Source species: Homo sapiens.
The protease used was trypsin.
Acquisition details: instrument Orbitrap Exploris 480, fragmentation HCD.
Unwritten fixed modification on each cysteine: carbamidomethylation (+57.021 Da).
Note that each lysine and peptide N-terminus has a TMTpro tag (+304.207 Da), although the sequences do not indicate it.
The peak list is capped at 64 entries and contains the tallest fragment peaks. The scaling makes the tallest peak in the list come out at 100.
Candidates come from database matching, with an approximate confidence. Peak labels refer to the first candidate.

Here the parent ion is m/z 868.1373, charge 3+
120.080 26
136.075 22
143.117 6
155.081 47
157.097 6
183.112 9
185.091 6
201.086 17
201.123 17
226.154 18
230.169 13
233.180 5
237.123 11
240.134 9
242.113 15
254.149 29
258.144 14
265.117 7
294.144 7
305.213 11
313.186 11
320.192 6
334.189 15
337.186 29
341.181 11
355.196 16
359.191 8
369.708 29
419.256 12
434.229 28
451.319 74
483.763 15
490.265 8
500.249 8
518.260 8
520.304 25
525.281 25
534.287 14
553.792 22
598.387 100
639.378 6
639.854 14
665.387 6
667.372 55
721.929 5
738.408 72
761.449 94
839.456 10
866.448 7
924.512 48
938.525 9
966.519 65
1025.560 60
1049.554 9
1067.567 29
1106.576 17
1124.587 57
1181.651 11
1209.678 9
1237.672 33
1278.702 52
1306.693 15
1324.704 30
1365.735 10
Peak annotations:
y(1) 451.32
y(2) 598.39
y(3) 761.45
y(4) 924.51
y(5) 1025.56
y(7) 1181.65
y(8) 1278.70
y(8)²⁺ 639.85
y(9) 1365.74
b(1) 419.26
b(2) 520.30
b(3) 667.37
b(4) 738.41
b(6) 966.52
b(7) 1067.57
b(8) 1124.59
b(9) 1237.67
b(10) 1324.70
b(7)-H2O 1049.55
b(8)-H2O 1106.58
b(10)-H2O 1306.69
a(3) 639.38
a(6) 938.53
a(9) 1209.68
internal-PG 155.08
internal-GV 157.10
internal-VT-H2O 183.11
internal-SP 185.09
internal-AE 201.09
internal-VT 201.12
internal-TY-CO 237.12
internal-VTG-H2O 240.13
internal-SPG 242.11
internal-PGV 254.15
internal-VTG 258.14
internal-TY 265.12
internal-SPGV 341.18
internal-GLSP 355.20
internal-TGLS 359.19
internal-PGVTY 518.26
Imm-F 120.08
Imm-Y 136.08
tag ion 305.21
What it could be:
1. NTFAEVTGLSPGVTYYFK - firm, 99%
Molecular formula: C110[13C]14H186N22[15N]4O34 | Calculated monoisotopic mass: 2601.3976 Da | Precursor mass error: -2.9 ppm | Explained intensity: 81% | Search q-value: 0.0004 | Source protein: Fibronectin (FN1, P02751) | Organism: Homo sapiens | Order taken from the database: E5-V6, G12-V13